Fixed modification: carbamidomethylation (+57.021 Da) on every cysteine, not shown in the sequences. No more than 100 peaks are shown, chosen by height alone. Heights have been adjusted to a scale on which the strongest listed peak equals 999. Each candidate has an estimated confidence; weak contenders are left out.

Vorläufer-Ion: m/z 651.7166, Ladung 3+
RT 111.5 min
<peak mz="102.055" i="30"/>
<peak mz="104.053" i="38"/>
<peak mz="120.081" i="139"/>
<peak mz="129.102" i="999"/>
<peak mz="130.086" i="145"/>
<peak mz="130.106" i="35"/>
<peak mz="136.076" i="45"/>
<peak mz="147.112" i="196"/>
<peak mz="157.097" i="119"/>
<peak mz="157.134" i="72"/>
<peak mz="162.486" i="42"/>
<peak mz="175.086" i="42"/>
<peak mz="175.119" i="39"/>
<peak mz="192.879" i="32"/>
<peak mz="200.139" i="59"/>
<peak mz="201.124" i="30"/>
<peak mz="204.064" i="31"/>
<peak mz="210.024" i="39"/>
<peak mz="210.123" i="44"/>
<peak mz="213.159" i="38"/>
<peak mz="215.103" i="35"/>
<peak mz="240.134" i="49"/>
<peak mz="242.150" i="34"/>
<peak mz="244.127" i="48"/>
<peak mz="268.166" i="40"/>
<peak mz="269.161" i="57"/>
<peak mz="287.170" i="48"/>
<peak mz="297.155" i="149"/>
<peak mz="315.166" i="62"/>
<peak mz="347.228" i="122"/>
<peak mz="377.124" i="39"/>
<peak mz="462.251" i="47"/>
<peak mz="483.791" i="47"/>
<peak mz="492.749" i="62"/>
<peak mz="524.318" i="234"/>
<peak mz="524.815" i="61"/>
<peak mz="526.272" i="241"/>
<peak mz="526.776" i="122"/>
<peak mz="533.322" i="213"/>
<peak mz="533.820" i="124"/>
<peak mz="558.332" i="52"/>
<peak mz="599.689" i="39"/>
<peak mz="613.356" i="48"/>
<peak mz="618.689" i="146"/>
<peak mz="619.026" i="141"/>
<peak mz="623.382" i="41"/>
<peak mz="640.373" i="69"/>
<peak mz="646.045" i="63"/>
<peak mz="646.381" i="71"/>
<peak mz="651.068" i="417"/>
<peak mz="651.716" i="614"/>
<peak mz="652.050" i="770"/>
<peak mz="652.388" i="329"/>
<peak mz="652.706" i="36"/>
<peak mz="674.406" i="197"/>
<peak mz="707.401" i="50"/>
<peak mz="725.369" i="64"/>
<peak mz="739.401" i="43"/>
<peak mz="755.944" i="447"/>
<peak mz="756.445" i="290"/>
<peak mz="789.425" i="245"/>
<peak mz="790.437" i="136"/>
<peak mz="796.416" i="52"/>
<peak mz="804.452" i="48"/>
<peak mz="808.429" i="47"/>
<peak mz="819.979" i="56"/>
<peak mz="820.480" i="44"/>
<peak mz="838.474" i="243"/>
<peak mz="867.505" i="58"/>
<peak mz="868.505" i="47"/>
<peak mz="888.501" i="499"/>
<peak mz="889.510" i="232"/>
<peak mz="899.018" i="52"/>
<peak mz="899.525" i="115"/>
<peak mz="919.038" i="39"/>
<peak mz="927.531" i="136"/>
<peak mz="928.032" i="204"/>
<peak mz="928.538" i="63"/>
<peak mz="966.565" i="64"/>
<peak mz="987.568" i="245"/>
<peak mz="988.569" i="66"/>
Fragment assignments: {"147.112": "y1 +K", "347.228": "y3 +SI", "462.251": "y4 +D", "674.406": "y6 +VL", "789.425": "y7 +D", "888.501": "y8 +V", "987.568": "y9 +V", "558.332": "y10++ +K", "755.944": "y14++", "819.979": "y15++ +K", "899.018": "y17++ +SA", "599.689": "y17+++", "927.531": "y18++ +G", "618.689": "y18+++", "157.097": "b2 +VG", "244.127": "b3 +S", "315.166": "b4 +A", "838.474": "b9", "966.565": "b10 +K", "483.791": "b10++", "533.322": "b11++ +V", "640.373": "b13++ +VD", "130.086": "y1-NH3", "613.356": "y11-H2O++", "919.038": "y18-NH3++", "297.155": "b4-H2O", "524.318": "b11-H2O++", "129.102": "a2", "287.170": "a4", "646.045": "parent-NH3+++", "651.716": "parent+++", "200.139": "internal AK", "201.124": "internal SI", "213.159": "internal VL", "215.103": "internal VD", "242.150": "internal LQ", "268.166": "internal PGL", "623.382": "internal PGLQKV", "130.106": "a2 M+1", "524.815": "b11-H2O++ M+1", "533.820": "b11++ M+1", "619.026": "y18+++ M+1", "646.381": "parent-NH3+++ M+1", "652.050": "parent+++ M+1", "652.388": "parent+++ M+2", "756.445": "y14++ M+1", "820.480": "y15++ M+1", "889.510": "y8 M+1", "928.032": "y18++ M+1", "928.538": "y18++ M+2", "988.569": "y9 M+1"}
Candidates:
- VGSAKPGLQKVVDVLDSIK: firm
Calculated mass: 1952.1306 Da
Mass error: -1.4 ppm
Matched intensity: 79%
Source protein: Carbonic anhydrase 2 (CA2, P00918)
Protein's organism: Homo sapiens
Precursor neutral mass: 1952.128 Da
Stretches of unproven order: P6-Q9, V14-L15, S17-I18

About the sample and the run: The sample was obtained from Homo sapiens. Sample details: material: UPS1 protein standard spike-in; dose: 600 fmol UPS1; method: Q Exactive shotgun LC-MS/MS. Proteolytic enzyme: trypsin. The fragments were produced by HCD.